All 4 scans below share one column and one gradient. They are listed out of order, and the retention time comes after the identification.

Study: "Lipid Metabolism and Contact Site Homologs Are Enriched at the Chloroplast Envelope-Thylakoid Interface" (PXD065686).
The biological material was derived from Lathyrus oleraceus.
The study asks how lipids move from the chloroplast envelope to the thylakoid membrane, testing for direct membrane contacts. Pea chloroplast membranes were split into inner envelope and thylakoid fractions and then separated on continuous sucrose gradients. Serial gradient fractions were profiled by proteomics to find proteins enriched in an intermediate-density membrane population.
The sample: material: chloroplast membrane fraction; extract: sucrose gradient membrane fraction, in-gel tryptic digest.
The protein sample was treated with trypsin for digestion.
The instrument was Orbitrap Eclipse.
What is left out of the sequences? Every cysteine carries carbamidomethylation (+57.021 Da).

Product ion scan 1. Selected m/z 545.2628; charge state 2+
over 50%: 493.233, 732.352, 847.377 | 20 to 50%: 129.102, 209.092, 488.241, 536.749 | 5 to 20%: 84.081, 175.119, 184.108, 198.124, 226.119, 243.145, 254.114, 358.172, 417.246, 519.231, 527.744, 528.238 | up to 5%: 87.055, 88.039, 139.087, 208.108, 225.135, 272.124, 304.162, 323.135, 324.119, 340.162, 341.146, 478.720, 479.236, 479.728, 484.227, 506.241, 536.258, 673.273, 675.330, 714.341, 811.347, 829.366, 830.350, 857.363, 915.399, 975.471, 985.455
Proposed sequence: NKDGEELER
How sure: near certain, 99%
Assignments: 175.119 -> y1; 304.162 -> y2; 417.246 -> y3; 675.330 -> y5; 732.352 -> y6; 847.377 -> y7; 975.471 -> y8; 488.241 -> y8 2+; 243.145 -> b2; 358.172 -> b3; 673.273 -> b6; 915.399 -> b8; 714.341 -> y6-H2O; 829.366 -> y7-H2O; 830.350 -> y7-NH3; 479.236 -> y8-H2O 2+; 479.728 -> y8-NH3 2+; 225.135 -> b2-H2O; 226.119 -> b2-NH3; 340.162 -> b3-H2O; 341.146 -> b3-NH3; 87.055 -> a1; 536.258 -> precursor-H2O 2+; 536.749 -> precursor-NH3 2+; 84.081 -> imm. K-NH3; 88.039 -> imm. D
Elution time: 12.1 minutes

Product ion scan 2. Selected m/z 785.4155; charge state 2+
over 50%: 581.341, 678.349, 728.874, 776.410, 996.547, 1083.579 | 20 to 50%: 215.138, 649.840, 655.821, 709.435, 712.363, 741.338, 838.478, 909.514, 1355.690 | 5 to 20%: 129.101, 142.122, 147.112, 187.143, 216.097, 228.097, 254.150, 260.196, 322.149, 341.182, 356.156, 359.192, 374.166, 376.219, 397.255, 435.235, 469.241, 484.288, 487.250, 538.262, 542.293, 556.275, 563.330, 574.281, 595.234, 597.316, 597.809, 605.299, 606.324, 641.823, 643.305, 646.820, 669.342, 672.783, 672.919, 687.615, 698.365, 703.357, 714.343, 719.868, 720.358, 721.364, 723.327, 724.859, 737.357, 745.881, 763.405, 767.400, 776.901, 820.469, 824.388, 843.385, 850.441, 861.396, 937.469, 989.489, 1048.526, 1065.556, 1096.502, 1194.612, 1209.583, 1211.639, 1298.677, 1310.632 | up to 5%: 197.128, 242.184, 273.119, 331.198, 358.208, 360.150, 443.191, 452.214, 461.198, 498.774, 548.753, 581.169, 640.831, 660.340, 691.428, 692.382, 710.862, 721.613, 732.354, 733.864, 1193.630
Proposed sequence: LTGSQSSAEKPSHLK
How sure: near certain, 99%
Assignments: 147.112 -> y1; 260.196 -> y2; 397.255 -> y3; 484.288 -> y4; 581.341 -> y5; 709.435 -> y6; 838.478 -> y7; 909.514 -> y8; 996.547 -> y9; 498.774 -> y9 2+; 1083.579 -> y10; 542.293 -> y10 2+; 1211.639 -> y11; 606.324 -> y11 2+; 1298.677 -> y12; 649.840 -> y12 2+; 1355.690 -> y13; 678.349 -> y13 2+; 728.874 -> y14 2+; 215.138 -> b2; 359.192 -> b4; 487.250 -> b5; 574.281 -> b6; 732.354 -> b8; 861.396 -> b9; 989.489 -> b10; 1310.632 -> b13; 655.821 -> b13 2+; 712.363 -> b14 2+; 129.101 -> y1-H2O; 242.184 -> y2-H2O; 563.330 -> y5-H2O; 691.428 -> y6-H2O; 820.469 -> y7-H2O; 1193.630 -> y11-H2O; 1194.612 -> y11-NH3; 597.316 -> y11-H2O 2+; 597.809 -> y11-NH3 2+; 640.831 -> y12-H2O 2+; 669.342 -> y13-H2O 2+; 719.868 -> y14-H2O 2+; 720.358 -> y14-NH3 2+; 197.128 -> b2-H2O; 254.150 -> b3-H2O; 341.182 -> b4-H2O; 469.241 -> b5-H2O; 556.275 -> b6-H2O; 643.305 -> b7-H2O; 714.343 -> b8-H2O; 843.385 -> b9-H2O; 646.820 -> b13-H2O 2+; 703.357 -> b14-H2O 2+; 187.143 -> a2; 331.198 -> a4; 776.410 -> precursor-H2O 2+; 776.901 -> precursor-NH3 2+; 216.097 -> int(SQ); 273.119 -> int(GSQ); 322.149 -> int(PSH); 360.150 -> int(GSQS); 374.166 -> int(TGSQ); 435.235 -> int(PSHL)
Elution time: 13.1 minutes

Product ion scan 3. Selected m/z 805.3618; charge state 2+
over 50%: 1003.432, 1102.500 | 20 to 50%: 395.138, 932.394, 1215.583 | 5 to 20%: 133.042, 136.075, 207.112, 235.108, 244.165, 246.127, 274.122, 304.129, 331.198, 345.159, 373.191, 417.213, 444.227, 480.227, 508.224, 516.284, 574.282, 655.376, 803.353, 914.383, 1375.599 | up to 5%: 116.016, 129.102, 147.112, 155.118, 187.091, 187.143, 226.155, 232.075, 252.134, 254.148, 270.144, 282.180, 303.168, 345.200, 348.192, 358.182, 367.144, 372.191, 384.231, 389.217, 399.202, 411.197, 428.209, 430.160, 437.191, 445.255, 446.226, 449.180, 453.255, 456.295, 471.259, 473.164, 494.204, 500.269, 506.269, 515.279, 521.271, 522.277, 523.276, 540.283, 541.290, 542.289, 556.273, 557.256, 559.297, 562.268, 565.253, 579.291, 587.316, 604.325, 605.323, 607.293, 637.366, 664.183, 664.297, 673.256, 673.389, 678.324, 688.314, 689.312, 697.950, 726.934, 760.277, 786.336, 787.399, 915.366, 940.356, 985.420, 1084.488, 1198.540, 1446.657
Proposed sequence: YACLVAENDQDSPK
How sure: near certain, 99%
Assignments: 147.112 -> y1; 244.165 -> y2; 331.198 -> y3; 446.226 -> y4; 574.282 -> y5; 689.312 -> y6; 803.353 -> y7; 932.394 -> y8; 1003.432 -> y9; 1102.500 -> y10; 1215.583 -> y11; 688.314 -> y12 2+; 1446.657 -> y13; 235.108 -> b2; 395.138 -> b3; 508.224 -> b4; 607.293 -> b5; 678.324 -> b6; 129.102 -> y1-H2O; 226.155 -> y2-H2O; 428.209 -> y4-H2O; 556.273 -> y5-H2O; 557.256 -> y5-NH3; 914.383 -> y8-H2O; 915.366 -> y8-NH3; 985.420 -> y9-H2O; 1084.488 -> y10-H2O; 207.112 -> a2; 367.144 -> a3; 480.227 -> a4; 579.291 -> a5; 232.075 -> int(AC); 246.127 -> int(CL-CO); 274.122 -> int(CL); 345.159 -> int(ACL); 373.191 -> int(CLV); 430.160 -> int(AEND); 444.227 -> int(ACLV); 473.164 -> int(NDQD); 133.042 -> imm. C(cam); 136.075 -> imm. Y
Elution time: 36.8 minutes

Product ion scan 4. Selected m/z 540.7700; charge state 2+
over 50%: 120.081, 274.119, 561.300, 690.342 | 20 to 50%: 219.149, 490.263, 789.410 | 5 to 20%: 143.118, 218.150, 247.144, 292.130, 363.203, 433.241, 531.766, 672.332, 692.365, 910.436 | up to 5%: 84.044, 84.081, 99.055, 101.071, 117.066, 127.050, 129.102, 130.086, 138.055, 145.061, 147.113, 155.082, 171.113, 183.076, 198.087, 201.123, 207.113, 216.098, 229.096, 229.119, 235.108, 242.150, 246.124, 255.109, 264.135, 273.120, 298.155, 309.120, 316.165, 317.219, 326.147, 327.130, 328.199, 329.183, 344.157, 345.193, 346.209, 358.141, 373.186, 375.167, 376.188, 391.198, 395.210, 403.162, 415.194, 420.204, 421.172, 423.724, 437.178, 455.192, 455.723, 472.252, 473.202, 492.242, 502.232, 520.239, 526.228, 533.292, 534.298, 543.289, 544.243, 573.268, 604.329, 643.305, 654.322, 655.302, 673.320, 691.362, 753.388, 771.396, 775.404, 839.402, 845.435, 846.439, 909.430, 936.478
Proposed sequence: GSFVEAGSQAK
How sure: near certain, 99%
Assignments: 147.113 -> y1; 218.150 -> y2; 346.209 -> y3; 433.241 -> y4; 490.263 -> y5; 561.300 -> y6; 690.342 -> y7; 789.410 -> y8; 395.210 -> y8 2+; 936.478 -> y9; 145.061 -> b2; 292.130 -> b3; 391.198 -> b4; 520.239 -> b5; 129.102 -> y1-H2O; 130.086 -> y1-NH3; 201.123 -> y2-NH3; 328.199 -> y3-H2O; 329.183 -> y3-NH3; 472.252 -> y5-H2O; 543.289 -> y6-H2O; 672.332 -> y7-H2O; 673.320 -> y7-NH3; 771.396 -> y8-H2O; 127.050 -> b2-H2O; 274.119 -> b3-H2O; 373.186 -> b4-H2O; 502.232 -> b5-H2O; 573.268 -> b6-H2O; 117.066 -> a2; 264.135 -> a3; 363.203 -> a4; 531.766 -> precursor-H2O 2+; 198.087 -> int(SQ-H2O); 207.113 -> int(SF-CO); 216.098 -> int(SQ); 219.149 -> int(FV-CO); 229.119 -> int(VE); 235.108 -> int(SF); 247.144 -> int(FV); 255.109 -> int(GSQ-H2O); 273.120 -> int(GSQ); 344.157 -> int(AGSQ); 376.188 -> int(FVE); 84.044 -> imm. E-H2O; 84.081 -> imm. K-NH3; 101.071 -> imm. Q; 120.081 -> imm. F
Likely also present: AVAM(+15.99)SATDGLK/2 at m/z 540.27, with 171.113 -> b2; 242.150 -> b3; 317.219 -> y3; 533.292 -> y5; 604.329 -> y6; 691.362 -> y7; 909.430 -> y9
Elution time: 18.6 minutes